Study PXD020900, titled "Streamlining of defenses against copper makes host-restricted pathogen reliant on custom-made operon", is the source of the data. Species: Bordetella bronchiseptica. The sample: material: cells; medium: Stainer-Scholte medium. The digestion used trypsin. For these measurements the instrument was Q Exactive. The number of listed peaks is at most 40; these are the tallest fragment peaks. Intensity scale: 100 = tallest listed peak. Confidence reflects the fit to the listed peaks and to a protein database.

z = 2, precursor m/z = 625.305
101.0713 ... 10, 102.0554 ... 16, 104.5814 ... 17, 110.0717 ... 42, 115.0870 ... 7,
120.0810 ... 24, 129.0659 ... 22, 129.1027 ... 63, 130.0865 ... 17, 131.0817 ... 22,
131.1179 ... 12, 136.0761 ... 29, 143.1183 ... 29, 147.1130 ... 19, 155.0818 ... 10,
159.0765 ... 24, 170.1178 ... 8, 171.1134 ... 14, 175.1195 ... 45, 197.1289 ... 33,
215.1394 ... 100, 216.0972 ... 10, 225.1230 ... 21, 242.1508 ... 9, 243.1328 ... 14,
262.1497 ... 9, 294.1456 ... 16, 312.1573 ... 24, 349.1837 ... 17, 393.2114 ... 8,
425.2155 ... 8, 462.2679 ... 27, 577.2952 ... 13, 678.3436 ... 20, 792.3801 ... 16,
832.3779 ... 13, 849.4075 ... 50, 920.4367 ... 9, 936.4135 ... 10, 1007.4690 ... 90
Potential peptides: {"EISAGNTDLSSR": "very high, 99%"}
Elemental formula: C49H84N16O22
Monoisotopic mass: 1248.5946 Da
Share of listed intensity explained: 60%
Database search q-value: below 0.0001
Observed mass: 1248.595 Da
Fragment annotation: internal AG-CO = 101.0713; a1 = 102.0554; internal AG = 129.0659; internal SA-CO = 131.0817; internal SA = 159.0765; y1 = 175.1195; a2 = 215.1394; internal NT = 216.0972; b2-H2O = 225.1230; b2 = 243.1328; y2 = 262.1497; b3-H2O = 312.1573; y3 = 349.1837; y4 = 462.2679; y5 = 577.2952; y6 = 678.3436; y7 = 792.3801; y8-NH3 = 832.3779; y8 = 849.4075; y9 = 920.4367; y10 = 1007.4690